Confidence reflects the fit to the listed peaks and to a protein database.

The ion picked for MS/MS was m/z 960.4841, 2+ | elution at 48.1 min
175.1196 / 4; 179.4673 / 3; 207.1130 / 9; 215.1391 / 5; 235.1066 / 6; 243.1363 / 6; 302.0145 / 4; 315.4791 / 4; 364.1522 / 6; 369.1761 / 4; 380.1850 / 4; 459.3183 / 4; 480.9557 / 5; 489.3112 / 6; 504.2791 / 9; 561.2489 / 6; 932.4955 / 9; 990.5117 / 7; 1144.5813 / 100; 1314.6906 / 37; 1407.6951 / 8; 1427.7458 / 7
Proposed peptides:
  SFEELGLPDSLLDSLER [near certain, 99%]
Molecular formula: C84H134N20O31
Calculated monoisotopic mass: 1918.9524 Da
Mass error: +0.7 ppm
Intensity explained: 74%
Bonds covered: 8 of 16
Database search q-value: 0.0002
Peak annotations: 175.1196 -> y1; 504.2791 -> y4; 932.4955 -> y8; 1144.5813 -> y10; 1314.6906 -> y12; 1427.7458 -> y13; 235.1066 -> b2; 364.1522 -> b3; 207.1130 -> a2

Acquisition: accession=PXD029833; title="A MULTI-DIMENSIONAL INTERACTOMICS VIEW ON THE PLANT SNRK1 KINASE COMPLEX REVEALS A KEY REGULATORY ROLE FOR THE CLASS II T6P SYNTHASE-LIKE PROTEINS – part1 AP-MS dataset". The biological source of the sample is Arabidopsis thaliana. The digestion used trypsin.